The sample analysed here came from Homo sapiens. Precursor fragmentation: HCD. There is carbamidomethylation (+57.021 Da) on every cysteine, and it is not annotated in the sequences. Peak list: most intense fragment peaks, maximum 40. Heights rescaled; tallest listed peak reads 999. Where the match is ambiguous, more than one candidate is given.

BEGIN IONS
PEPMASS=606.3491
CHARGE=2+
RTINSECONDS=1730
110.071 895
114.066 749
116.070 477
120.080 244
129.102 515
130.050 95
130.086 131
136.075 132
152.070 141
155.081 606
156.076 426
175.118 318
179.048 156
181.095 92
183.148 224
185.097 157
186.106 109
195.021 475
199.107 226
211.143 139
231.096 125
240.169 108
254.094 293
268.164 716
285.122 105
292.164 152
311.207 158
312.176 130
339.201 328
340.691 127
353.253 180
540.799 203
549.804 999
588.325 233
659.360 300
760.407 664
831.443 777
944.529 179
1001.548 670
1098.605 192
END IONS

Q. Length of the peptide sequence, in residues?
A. 11 amino acid residues.

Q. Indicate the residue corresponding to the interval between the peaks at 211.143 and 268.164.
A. Here the gap is 57.021, a match for glycine (G) with its residue mass of 57.021.

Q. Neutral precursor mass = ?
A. 1210.684 Da. Working: subtract the proton mass 1.00728 from the m/z, then multiply by 2.

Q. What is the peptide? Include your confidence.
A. IPGLATAYIHR
How sure: 99%
Alternatives: none

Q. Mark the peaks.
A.
m/z 175.118: y1
m/z 312.176: y2
m/z 588.325: y4
m/z 659.360: y5
m/z 760.407: y6
m/z 831.443: y7
m/z 944.529: y8
m/z 1001.548: y9
m/z 1098.605: y10
m/z 549.804: y10^2
m/z 211.143: b2
m/z 268.164: b3
m/z 540.799: y10-H2O^2
m/z 183.148: a2
m/z 240.169: a3
m/z 155.081: int PG
m/z 339.201: int PGLA
m/z 110.071: imm. H
m/z 136.075: imm. Y

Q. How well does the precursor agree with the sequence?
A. Using the theoretical m/z of 606.3484, one obtains an error of +1.2 ppm.

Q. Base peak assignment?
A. Ion: y10^2. m/z: 549.804. Corresponds to the last 10 residues (PGLATAYIHR), charge 2+.

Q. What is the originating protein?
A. NADH dehydrogenase [ubiquinone] 1 alpha subcomplex subunit 1 (NDUFA1, O15239), residues 18 to 28.

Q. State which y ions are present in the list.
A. y1, y2, y4, y5, y6, y7, y8, y9 and y10.